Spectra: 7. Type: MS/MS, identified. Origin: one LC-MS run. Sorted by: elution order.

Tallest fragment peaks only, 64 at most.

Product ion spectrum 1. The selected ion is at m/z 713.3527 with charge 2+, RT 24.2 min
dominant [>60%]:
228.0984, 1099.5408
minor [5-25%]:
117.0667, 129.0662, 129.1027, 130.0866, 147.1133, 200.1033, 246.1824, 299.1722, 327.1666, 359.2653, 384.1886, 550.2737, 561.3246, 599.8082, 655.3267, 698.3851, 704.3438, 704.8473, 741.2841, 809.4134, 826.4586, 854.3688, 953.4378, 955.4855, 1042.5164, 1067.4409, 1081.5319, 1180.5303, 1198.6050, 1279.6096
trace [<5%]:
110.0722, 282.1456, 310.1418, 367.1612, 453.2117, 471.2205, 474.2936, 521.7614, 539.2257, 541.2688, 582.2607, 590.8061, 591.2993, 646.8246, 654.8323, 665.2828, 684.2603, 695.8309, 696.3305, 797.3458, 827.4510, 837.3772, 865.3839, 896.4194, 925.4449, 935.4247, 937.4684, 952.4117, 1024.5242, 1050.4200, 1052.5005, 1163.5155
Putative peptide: (ac)-GQVGSEQHSDIVK
Confidence: 0.99
Chemical formula: C59H96N18O23
Error: +0.9 ppm
Share of listed intensity explained: 84%
Taxon: Homo sapiens
Precursor neutral mass: 1424.691 Da
Peak annotations: 147.1133: y1 +K | 246.1824: y2 +V | 359.2653: y3 +I | 474.2936: y4 +D | 561.3246: y5 +S | 698.3851: y6 +H | 955.4855: y8 +EQ | 1042.5164: y9 +S | 521.7614: y9(2+) | 1099.5408: y10 +G | 550.2737: y10(2+) | 1198.6050: y11 +V | 599.8082: y11(2+) | 228.0984: b2 +(ac)-GQ | 327.1666: b3 +V | 384.1886: b4 +G | 471.2205: b5 +S | 865.3839: b8 +EQH | 952.4117: b9 +S | 1067.4409: b10 +D | 1180.5303: b11 +I | 129.1027: y1-18 | 130.0866: y1-17 | 809.4134: y7-17 | 937.4684: y8-18 | 1081.5319: y10-18 | 541.2688: y10-18(2+) | 590.8061: y11-18(2+) | 591.2993: y11-17(2+) | 654.8323: y12-18(2+) | 655.3267: y12-17(2+) | 310.1418: b3-17 | 367.1612: b4-17 | 453.2117: b5-18 | 1050.4200: b10-17 | 200.1033: a2 | 299.1722: a3 | 704.3438: prec-18(2+) | 704.8473: prec-17(2+) | 110.0722: imm(H)

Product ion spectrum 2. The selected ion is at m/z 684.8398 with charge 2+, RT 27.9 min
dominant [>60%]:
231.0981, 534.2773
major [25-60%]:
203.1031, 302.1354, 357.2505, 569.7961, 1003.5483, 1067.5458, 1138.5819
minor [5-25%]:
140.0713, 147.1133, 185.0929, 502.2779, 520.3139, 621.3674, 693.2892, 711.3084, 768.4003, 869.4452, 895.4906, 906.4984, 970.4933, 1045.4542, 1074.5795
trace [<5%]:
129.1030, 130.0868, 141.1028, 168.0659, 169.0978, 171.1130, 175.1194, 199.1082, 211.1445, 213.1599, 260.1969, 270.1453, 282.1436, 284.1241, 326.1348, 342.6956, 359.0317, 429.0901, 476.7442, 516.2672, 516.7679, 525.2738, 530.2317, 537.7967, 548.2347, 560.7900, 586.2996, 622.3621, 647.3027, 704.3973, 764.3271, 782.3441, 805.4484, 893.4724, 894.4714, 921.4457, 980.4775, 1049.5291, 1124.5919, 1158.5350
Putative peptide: TEAPTTM(ox)TYPLK
Confidence: 0.99
Chemical formula: C60H97N13O21S
Error: +0.6 ppm
Share of listed intensity explained: 87%
Taxon: Homo sapiens
Precursor neutral mass: 1367.665 Da
Peak annotations: 147.1133: y1 +K | 260.1969: y2 +L | 357.2505: y3 +P | 520.3139: y4 +Y | 621.3674: y5 +T | 768.4003: y6 +M(ox) | 869.4452: y7 +T | 970.4933: y8 +T | 1067.5458: y9 +P | 534.2773: y9(2+) | 1138.5819: y10 +A | 569.7961: y10(2+) | 231.0981: b2 +TE | 302.1354: b3 +A | 129.1030: y1-18 | 130.0868: y1-17 | 704.3973: y6-64 | 805.4484: y7-64 | 906.4984: y8-64 | 476.7442: y8-18(2+) | 1003.5483: y9-64 | 1049.5291: y9-18 | 502.2779: y9-64(2+) | 525.2738: y9-18(2+) | 1074.5795: y10-64 | 537.7967: y10-64(2+) | 560.7900: y10-18(2+) | 284.1241: b3-18 | 203.1031: a2 | 141.1028: internal-AP-28 | 169.0978: internal-AP | 171.1130: internal-PT-28 | 199.1082: internal-PT | 211.1445: internal-PL | 270.1453: internal-APT | 711.3084: internal-PTTM(ox)TY

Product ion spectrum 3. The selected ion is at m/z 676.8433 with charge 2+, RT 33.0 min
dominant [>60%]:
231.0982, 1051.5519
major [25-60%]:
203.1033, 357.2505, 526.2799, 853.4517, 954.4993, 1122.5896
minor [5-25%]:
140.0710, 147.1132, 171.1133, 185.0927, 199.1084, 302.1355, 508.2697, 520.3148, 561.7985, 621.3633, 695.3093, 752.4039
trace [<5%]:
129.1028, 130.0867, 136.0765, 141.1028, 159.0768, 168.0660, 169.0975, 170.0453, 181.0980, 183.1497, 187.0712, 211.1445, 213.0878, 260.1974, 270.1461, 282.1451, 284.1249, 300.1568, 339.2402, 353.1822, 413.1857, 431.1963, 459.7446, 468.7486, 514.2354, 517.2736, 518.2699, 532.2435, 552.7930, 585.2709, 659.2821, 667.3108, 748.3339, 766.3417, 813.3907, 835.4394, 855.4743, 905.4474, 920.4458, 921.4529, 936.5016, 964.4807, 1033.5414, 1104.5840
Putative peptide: TEAPTTMTYPLK
Confidence: 0.99
Chemical formula: C60H97N13O20S
Error: +2.0 ppm
Share of listed intensity explained: 90%
Taxon: Homo sapiens
Precursor neutral mass: 1351.672 Da
Peak annotations: 147.1132: y1 +K | 260.1974: y2 +L | 357.2505: y3 +P | 520.3148: y4 +Y | 621.3633: y5 +T | 752.4039: y6 +M | 853.4517: y7 +T | 954.4993: y8 +T | 1051.5519: y9 +P | 526.2799: y9(2+) | 1122.5896: y10 +A | 561.7985: y10(2+) | 231.0982: b2 +TE | 302.1355: b3 +A | 129.1028: y1-18 | 130.0867: y1-17 | 339.2402: y3-18 | 835.4394: y7-18 | 468.7486: y8-18(2+) | 1033.5414: y9-18 | 517.2736: y9-18(2+) | 1104.5840: y10-18 | 552.7930: y10-18(2+) | 213.0878: b2-18 | 284.1249: b3-18 | 203.1033: a2 | 141.1028: internal-AP-28 | 169.0975: internal-AP | 171.1133: internal-PT-28 | 181.0980: internal-PT-18 | 183.1497: internal-PL-28 | 199.1084: internal-PT | 211.1445: internal-PL | 270.1461: internal-APT | 282.1451: internal-PTT-18 | 300.1568: internal-PTT | 431.1963: internal-PTTM | 532.2435: internal-PTTMT | 695.3093: internal-PTTMTY | 136.0765: imm(Y)

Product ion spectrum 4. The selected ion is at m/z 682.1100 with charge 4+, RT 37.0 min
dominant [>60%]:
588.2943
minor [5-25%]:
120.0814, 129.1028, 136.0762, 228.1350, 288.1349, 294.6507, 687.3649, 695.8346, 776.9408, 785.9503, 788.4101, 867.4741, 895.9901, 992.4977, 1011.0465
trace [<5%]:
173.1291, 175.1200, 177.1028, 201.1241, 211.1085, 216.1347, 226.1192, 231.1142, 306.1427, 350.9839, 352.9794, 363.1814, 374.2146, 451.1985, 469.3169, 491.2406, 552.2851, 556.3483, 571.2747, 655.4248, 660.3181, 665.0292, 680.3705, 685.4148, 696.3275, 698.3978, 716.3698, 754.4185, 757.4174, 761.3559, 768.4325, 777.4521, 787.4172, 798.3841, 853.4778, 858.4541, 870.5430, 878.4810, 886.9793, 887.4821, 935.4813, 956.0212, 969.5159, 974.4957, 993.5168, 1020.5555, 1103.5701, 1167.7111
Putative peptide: VQKLSVSKPTVTTGSGYGFTVPQGMR
Confidence: 0.90
Chemical formula: C120H197N33O37S
Error: -5.9 ppm
Share of listed intensity explained: 78%
Taxon: Homo sapiens
Precursor neutral mass: 2724.411 Da
Peak annotations: 175.1200: y1 +R | 363.1814: y3 +GM | 491.2406: y4 +Q | 588.2943: y5 +P | 294.6507: y5(2+) | 687.3649: y6 +V | 788.4101: y7 +T | 935.4813: y8 +F | 992.4977: y9 +G | 228.1350: b2 +VQ | 469.3169: b4 +KL | 556.3483: b5 +S | 655.4248: b6 +V | 870.5430: b8 +SK | 1167.7111: b11 +PTV | 685.4148: b13(2+) +TT | 785.9503: b16(2+) +GSG | 867.4741: b17(2+) +Y | 895.9901: b18(2+) +G | 969.5159: b19(2+) +F | 680.3705: b20(3+) +T | 571.2747: y5-17 | 974.4957: y9-18 | 211.1085: b2-17 | 776.9408: b16-18(2+) | 886.9793: b18-18(2+) | 887.4821: b18-17(2+) | 1011.0465: b20-18(2+) | 173.1291: internal-LS-28 | 201.1241: internal-LS | 216.1347: internal-SK | 226.1192: internal-PQ | 120.0814: imm(F) | 136.0762: imm(Y)

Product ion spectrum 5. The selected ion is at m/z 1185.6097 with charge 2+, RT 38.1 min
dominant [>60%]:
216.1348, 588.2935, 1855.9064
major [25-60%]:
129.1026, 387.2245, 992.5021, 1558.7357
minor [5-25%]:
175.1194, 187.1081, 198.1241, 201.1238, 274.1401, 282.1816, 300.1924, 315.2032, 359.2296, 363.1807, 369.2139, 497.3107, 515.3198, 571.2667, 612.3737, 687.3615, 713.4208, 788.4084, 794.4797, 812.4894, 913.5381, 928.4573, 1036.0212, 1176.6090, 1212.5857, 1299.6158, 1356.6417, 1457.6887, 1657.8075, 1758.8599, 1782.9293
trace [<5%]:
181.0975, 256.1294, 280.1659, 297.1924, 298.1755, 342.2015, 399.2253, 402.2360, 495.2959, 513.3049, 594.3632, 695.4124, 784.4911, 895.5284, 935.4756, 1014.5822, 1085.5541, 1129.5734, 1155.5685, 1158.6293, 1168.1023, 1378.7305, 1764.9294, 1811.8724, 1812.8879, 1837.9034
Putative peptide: LSVSKPTVTTGSGYGFTVPQGMR
Confidence: 0.99
Chemical formula: C104H168N28O33S
Error: -0.0 ppm
Share of listed intensity explained: 91%
Taxon: Homo sapiens
Precursor neutral mass: 2369.205 Da
Peak annotations: 175.1194: y1 +R | 363.1807: y3 +GM | 588.2935: y5 +PQ | 687.3615: y6 +V | 788.4084: y7 +T | 935.4756: y8 +F | 992.5021: y9 +G | 1155.5685: y10 +Y | 1212.5857: y11 +G | 1299.6158: y12 +S | 1356.6417: y13 +G | 1457.6887: y14 +T | 1558.7357: y15 +T | 1657.8075: y16 +V | 1758.8599: y17 +T | 1855.9064: y18 +P | 928.4573: y18(2+) | 1036.0212: y20(2+) +SK | 1085.5541: y21(2+) +V | 201.1238: b2 +LS | 300.1924: b3 +V | 387.2245: b4 +S | 515.3198: b5 +K | 612.3737: b6 +P | 713.4208: b7 +T | 812.4894: b8 +V | 913.5381: b9 +T | 1014.5822: b10 +T | 1158.6293: b12 +GS | 1378.7305: b14 +GY | 1782.9293: b18 | 571.2667: y5-17 | 1837.9034: y18-18 | 282.1816: b3-18 | 369.2139: b4-18 | 497.3107: b5-18 | 594.3632: b6-18 | 695.4124: b7-18 | 794.4797: b8-18 | 895.5284: b9-18 | 1764.9294: b18-18 | 359.2296: a4 | 784.4911: a8 | 1176.6090: prec-18(2+) | 187.1081: internal-SV | 198.1241: internal-SK-18 | 216.1348: internal-SK | 256.1294: internal-SVS-18 | 274.1401: internal-SVS | 280.1659: internal-PTV-18 | 297.1924: internal-VSK-18 | 298.1755: internal-PTV | 315.2032: internal-VSK | 399.2253: internal-PTVT | 402.2360: internal-SVSK

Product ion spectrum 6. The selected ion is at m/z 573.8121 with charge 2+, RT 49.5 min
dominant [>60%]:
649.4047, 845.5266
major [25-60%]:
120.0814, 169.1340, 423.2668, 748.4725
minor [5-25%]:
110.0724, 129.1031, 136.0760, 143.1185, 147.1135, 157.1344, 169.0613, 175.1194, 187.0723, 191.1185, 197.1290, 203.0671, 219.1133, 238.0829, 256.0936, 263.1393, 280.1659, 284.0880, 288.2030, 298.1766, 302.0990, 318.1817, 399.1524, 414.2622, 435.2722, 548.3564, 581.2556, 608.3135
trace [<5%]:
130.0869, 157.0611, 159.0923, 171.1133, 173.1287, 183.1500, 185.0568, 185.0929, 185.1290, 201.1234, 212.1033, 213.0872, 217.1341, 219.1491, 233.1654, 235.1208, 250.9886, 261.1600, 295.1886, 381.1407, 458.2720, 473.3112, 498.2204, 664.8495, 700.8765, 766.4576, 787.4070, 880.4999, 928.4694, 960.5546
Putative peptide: (ac)-GSDPVTIFLR
Confidence: 0.99
Chemical formula: C52H83N13O16
Error: +1.4 ppm
Share of listed intensity explained: 75%
Taxon: Homo sapiens
Precursor neutral mass: 1145.610 Da
Peak annotations: 175.1194: y1 +R | 288.2030: y2 +L | 435.2722: y3 +F | 548.3564: y4 +I | 649.4047: y5 +T | 748.4725: y6 +V | 845.5266: y7 +P | 423.2668: y7(2+) | 960.5546: y8 +D | 187.0723: b2 +(ac)-GS | 302.0990: b3 +D | 399.1524: b4 +P | 498.2204: b5 +V | 414.2622: y7-18(2+) | 169.0613: b2-18 | 284.0880: b3-18 | 381.1407: b4-18 | 581.2556: b6-18 | 169.1340: internal-PV-28 | 173.1287: internal-VT-28 | 185.0568: internal-SD-18 | 185.0929: internal-DP-28 | 197.1290: internal-PV | 201.1234: internal-VT | 203.0671: internal-SD | 213.0872: internal-DP | 233.1654: internal-IF-28 | 261.1600: internal-IF | 280.1659: internal-PVT-18 | 298.1766: internal-PVT | 120.0814: imm(F)

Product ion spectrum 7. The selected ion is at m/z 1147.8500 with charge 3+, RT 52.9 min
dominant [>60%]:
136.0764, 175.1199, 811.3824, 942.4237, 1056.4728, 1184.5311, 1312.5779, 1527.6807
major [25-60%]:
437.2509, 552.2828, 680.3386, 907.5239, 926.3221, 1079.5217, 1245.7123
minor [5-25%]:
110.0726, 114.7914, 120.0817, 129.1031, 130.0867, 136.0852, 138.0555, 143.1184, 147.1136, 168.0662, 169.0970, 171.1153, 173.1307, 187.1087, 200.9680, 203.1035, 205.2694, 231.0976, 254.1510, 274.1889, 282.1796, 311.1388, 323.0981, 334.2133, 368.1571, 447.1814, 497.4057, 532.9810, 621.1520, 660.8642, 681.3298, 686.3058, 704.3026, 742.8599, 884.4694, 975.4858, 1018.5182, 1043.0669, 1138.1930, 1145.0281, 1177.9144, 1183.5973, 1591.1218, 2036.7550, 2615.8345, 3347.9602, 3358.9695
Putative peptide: TEESSAVQYFQFYGYLSQQQNMMQDYVR selected as M+1
Confidence: 0.90
Chemical formula: C152H218N38O50S2
Share of listed intensity explained: 54%
Taxon: Homo sapiens
Precursor neutral mass: 3440.528 Da (M+1 peak)
Peak annotations: 175.1199: y1 +R | 274.1889: y2 +V | 437.2509: y3 +Y | 552.2828: y4 +D | 680.3386: y5 +Q | 811.3824: y6 +M | 942.4237: y7 +M | 1056.4728: y8 +N | 1184.5311: y9 +Q | 1312.5779: y10 +Q | 1527.6807: y12 +SQ | 231.0976: b2 +TE | 447.1814: b4 +ES | 704.3026: b7 +SAV | 686.3058: b7-18 | 203.1035: a2 | 143.1184: internal-AV-28 | 171.1153: internal-AV | 311.1388: internal-YF | 120.0817: imm(F) | 136.0764: imm(Y)

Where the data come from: Sample organism: Homo sapiens. Cleavage enzyme: trypsin. Fragmentation used: HCD.